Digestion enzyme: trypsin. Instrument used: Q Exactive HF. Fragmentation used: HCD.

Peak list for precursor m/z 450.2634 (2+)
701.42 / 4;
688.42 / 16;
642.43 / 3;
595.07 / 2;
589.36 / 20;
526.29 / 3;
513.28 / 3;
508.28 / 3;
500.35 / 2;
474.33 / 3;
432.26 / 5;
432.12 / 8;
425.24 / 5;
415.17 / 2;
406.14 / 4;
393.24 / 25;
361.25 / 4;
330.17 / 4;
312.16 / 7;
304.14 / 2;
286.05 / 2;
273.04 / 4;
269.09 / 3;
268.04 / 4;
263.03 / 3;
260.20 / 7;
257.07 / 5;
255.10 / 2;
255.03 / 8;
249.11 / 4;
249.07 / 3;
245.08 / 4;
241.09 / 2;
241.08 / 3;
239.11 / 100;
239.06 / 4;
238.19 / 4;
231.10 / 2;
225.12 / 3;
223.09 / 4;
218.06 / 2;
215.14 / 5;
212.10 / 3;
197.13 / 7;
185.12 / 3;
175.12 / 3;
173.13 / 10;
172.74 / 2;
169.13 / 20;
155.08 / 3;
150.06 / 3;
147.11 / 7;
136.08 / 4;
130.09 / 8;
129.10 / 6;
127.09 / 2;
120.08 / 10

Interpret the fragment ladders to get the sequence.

Since the precursor at m/z 450.2634 has charge 2+, its neutral mass is 898.512 Da.

Beginning at water plus a proton (19.018), read the y ions from the C-terminus:
y1 147.11: +128.09 = K
y2 260.20: +113.09 = L/I
y3 361.25: +101.05 = T
y4 474.33: +113.08 = L/I
y5 589.36: +115.03 = D
y6 688.42: +99.06 = V
Delta (MH+ - last y): 211.10 = possibly N + P (order not shown)

Combined: [211.10]VDLTLK. These steps give only the mass of each gap. L stands for leucine or isoleucine, which have the same mass.

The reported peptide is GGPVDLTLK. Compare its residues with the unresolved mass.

GGP accounts for the 211.10 gap (calc. 211.096).
Its calculated mass is 898.512 Da, and the precursor gives 898.512.

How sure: 0.99
Annotation:
147.11 → y1
260.20 → y2
361.25 → y3
474.33 → y4
589.36 → y5
688.42 → y6
393.24 → y7^2
212.10 → b3
129.10 → y1-H2O
130.09 → y1-NH3
312.16 → internal PVD
330.17 → internal DLT
425.24 → internal PVDL
526.29 → internal PVDLT